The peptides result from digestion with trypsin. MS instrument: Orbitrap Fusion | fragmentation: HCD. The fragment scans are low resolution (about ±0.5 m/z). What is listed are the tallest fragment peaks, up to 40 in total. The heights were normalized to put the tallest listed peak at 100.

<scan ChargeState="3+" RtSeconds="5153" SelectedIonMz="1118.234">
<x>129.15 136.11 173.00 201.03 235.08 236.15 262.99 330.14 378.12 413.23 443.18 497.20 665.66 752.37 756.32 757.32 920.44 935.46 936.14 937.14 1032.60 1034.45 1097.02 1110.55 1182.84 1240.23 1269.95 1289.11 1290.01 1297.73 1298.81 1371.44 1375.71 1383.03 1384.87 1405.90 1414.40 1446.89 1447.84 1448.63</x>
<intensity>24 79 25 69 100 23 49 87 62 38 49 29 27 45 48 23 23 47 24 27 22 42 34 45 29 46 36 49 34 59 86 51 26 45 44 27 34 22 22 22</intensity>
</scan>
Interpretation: AEEIVASDPEK[+43.0058]YLLLQQFSNPANPEIHEK
P(correct): 35%
Precursor neutral mass: 3351.680 Da
Peaks accounted for: y3 = 413.23 | y6 = 752.37 | y9 = 1034.45 | y21(2+) = 1269.95 | b2 = 201.03 | b3 = 330.14 | b4 = 443.18 | b12 = 1375.71 | b25(2+) = 1414.40 | y1-18 = 129.15 | y8-17 = 920.44 | y25-18(2+) = 1446.89 | a2 = 173.00 | b25-17(2+) or y24(2+) = 1405.90 | imm. Y = 136.11